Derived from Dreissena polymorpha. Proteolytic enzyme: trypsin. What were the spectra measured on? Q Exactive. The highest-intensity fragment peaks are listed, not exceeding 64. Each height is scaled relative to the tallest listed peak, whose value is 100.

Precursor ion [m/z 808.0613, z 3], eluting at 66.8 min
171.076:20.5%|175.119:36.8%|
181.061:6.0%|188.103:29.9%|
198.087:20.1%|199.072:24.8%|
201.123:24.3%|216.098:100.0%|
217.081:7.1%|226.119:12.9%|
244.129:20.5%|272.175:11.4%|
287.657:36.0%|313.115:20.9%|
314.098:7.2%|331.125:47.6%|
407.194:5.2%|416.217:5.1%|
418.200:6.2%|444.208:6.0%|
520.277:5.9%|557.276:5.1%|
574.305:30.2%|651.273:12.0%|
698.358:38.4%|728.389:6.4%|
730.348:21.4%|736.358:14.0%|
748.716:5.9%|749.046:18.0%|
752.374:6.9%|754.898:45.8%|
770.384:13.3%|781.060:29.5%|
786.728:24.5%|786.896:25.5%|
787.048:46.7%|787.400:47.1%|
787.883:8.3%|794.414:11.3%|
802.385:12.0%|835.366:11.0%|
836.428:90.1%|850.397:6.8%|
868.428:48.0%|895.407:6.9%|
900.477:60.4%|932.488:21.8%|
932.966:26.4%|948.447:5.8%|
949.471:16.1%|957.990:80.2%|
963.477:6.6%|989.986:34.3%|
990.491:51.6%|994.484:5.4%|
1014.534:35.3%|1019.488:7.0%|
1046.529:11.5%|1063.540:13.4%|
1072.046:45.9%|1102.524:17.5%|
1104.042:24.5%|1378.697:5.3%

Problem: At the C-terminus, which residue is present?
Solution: It is arginine (R).

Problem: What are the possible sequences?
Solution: NTDIDKYIYLM[Oxidation]ALYDRNER (prob. 99%)

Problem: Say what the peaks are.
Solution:
y1: 175.12
a2: 188.10
b2-18: 198.09
b2-17: 199.07
b2: 216.10
int(TD): 217.08
int(DK): 244.13
y4^2: 287.66
b3-18: 313.12
b3-17: 314.10
b3: 331.13
int(DKY): 407.19
y3: 418.20
b4: 444.21
int(IDKY): 520.28
y4-17: 557.28
y4: 574.31
y11-64^2: 698.36
y11^2: 730.35
y12-64^2: 754.90
p-64^3: 786.73
y12^2: 786.90
y12^2 13C: 787.40
p-17^3: 802.39
y6-17: 835.37
y13-64^2: 836.43
b7: 850.40
y13^2: 868.43
y7-17: 948.45
y15-64^2: 957.99
b8: 963.48
y15^2: 989.99
y15^2 13C: 990.49
b16-17^2: 994.48
y16-64^2: 1014.53
y8-17: 1019.49
y16^2: 1046.53
y17-64^2: 1072.05
y17^2: 1104.04

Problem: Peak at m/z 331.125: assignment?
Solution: m/z 331.125 is identified as b3, representing the first 3 residues (NTD), charge 1+.